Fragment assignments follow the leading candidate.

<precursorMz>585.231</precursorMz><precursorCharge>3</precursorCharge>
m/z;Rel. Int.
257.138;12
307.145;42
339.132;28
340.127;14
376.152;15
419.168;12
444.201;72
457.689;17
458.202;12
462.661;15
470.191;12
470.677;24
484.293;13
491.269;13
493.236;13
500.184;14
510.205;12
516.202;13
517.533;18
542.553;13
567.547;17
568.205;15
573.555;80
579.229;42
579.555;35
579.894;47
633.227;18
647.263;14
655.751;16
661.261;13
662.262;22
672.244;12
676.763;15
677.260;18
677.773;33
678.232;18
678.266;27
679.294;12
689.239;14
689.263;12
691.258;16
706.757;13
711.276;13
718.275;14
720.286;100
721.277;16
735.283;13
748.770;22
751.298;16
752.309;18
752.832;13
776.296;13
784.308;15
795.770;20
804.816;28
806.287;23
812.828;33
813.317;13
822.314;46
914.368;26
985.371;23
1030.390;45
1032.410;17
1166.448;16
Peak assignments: 307.145: y2 +C(cam)K | 444.201: y3 +H | 751.298: y5 +C(cam)F | 376.152: y5^2+ | 914.368: y6 +Y | 457.689: y6^2+ | 1166.448: y8 +HD | 676.763: y9^2+ +W | 720.286: y10^2+ +S | 784.308: y11^2+ +Q | 812.828: y12^2+ +G | 655.751: b10^2+ | 711.276: y10-H2O^2+ | 822.314: b7-H2O | 985.371: b8-H2O | 795.770: b12-NH3^2+ | 579.229: precursor-H2O^3+ | 579.555: precursor-NH3^3+ | 579.894: precursor-NH3^3+ isotope | 677.260: y9^2+ isotope
Likeliest peptide: EGQSWHDYC(cam)FHC(cam)K [0.99]
Elemental formula: C76H100N22O23S2
Calculated mass: 1752.6773 Da
Intensity explained: 44%
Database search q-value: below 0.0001

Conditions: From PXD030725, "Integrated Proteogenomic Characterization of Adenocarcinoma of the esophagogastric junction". The biological material was derived from Homo sapiens. The sample: material: esophagogastric junction tissue. Digestion: trypsin. Instrument of acquisition: autoflex.